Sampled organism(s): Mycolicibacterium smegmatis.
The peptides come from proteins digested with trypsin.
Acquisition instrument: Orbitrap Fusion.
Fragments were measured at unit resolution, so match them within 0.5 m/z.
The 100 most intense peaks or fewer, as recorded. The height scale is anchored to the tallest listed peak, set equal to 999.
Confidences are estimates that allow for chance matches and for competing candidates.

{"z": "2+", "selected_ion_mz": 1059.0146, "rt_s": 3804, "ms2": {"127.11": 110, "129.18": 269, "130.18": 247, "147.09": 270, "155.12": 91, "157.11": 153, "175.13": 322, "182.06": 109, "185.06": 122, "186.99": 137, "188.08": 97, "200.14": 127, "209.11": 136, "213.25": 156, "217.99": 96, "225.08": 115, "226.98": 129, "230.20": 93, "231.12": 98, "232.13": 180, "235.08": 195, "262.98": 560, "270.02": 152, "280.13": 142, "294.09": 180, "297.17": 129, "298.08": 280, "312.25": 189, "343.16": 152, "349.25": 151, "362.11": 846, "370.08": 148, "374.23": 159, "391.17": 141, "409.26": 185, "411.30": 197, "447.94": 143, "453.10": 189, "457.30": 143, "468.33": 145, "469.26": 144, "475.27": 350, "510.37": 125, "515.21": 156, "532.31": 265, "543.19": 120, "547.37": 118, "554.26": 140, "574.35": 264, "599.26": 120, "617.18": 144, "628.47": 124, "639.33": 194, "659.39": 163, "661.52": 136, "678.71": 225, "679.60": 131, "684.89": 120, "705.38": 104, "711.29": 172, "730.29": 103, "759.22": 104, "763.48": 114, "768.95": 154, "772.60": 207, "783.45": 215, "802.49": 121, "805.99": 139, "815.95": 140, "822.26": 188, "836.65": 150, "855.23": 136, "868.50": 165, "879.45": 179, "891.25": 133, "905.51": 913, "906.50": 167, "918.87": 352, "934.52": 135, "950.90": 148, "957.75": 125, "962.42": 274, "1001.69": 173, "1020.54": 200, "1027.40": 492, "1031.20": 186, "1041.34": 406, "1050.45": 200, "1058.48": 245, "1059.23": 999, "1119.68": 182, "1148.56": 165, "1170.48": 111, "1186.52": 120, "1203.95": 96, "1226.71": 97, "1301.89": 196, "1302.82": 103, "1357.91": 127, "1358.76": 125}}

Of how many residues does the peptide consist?
It contains 20 residues.

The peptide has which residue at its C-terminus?
Lysine, K.

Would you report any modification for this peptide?
Yes, oxidation on M2.

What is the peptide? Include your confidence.
#1 DM[+15.9949]VIVADTHVDPEFGTGAVK | 0.98

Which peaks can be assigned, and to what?
y1 at 147.09 | a2 at 235.08 | b2 at 262.98 | b3 at 362.11 | y4 at 374.23 | y5-H2O or b4-H2O at 457.30 | y5 or b4 at 475.27 | y6 at 532.31 | b5 at 574.35 | y15(2+) at 772.60 | y9 at 905.51 | y9+i at 906.50 | y19(2+) at 1001.69 | y10 at 1020.54 | y11 at 1119.68

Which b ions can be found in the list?
b2, b3 and b5.

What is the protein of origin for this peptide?
Valine--tRNA ligase (valS, I7G5N8), residues 263 to 282.

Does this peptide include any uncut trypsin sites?
Zero missed sites.

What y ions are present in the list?
y1, y4, y6, y9, y10, y11, y15 and y19.